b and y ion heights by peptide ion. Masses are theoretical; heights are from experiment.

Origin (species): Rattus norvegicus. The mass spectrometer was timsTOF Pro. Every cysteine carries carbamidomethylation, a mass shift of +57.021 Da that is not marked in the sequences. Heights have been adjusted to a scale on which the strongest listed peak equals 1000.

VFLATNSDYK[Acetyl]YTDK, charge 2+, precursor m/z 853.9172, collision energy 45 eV
[247.144,451] [b2];[262.140,696] [y2];[360.228,520] [b3];[431.265,235] [b4];[526.251,637] [y4];[532.313,657] [b5]
[646.356,598] [b6];[696.356,882] [y5];[733.388,441] [b7];[859.420,245] [y6];[974.447,627] [y7];[1061.479,559] [y8]
[1175.521,451] [y9];[1276.569,1000] [y10];[1347.606,402] [y11];[1460.690,245] [y12]

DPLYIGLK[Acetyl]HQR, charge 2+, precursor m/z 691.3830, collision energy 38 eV
[303.178,496] [y2];[326.171,857] [b3];[440.236,1000] [y3];[489.234,970] [b4];[602.318,391] [b5];[610.342,481] [y4]
[659.340,384] [b6];[723.426,428] [y5];[780.448,932] [y6];[893.532,782] [y7];[1056.595,542] [y8];[1079.588,542] [b9]
[1169.679,617] [y9]

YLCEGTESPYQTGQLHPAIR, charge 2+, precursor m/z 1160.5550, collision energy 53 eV
[277.155,477] [b2];[288.203,312] [y2];[456.293,734] [y4];[593.352,83] [y5];[853.340,211] [b7];[891.516,1000] [y8]
[940.372,504] [b8];[1037.424,367] [b9];[1120.622,174] [y10];[1283.686,615] [y11];[1380.738,119] [y12];[1429.594,688] [b12]
[1467.770,587] [y13]

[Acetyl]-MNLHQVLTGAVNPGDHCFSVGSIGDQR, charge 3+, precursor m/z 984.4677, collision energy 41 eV
[538.244,817] [b4];[666.303,1000] [b5];[681.815,976] [y12^2];[732.363,159] [y7];[765.371,451] [b6];[816.365,817] [y15^2]
[863.920,598] [b16^2];[878.455,390] [b7];[1065.532,610] [y10];[1094.016,305] [y21^2];[1267.599,110] [b24^2];[1276.109,805] [y24^2]

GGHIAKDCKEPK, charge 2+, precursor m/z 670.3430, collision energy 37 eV
[244.166,1000] [y2];[252.109,867] [b3];[365.193,745] [b4];[436.230,653] [b5];[661.334,929] [y5];[776.361,602] [y6]
[904.456,510] [y7];[967.478,510] [b9];[975.493,449] [y8];[1088.577,531] [y9];[1096.520,286] [b10]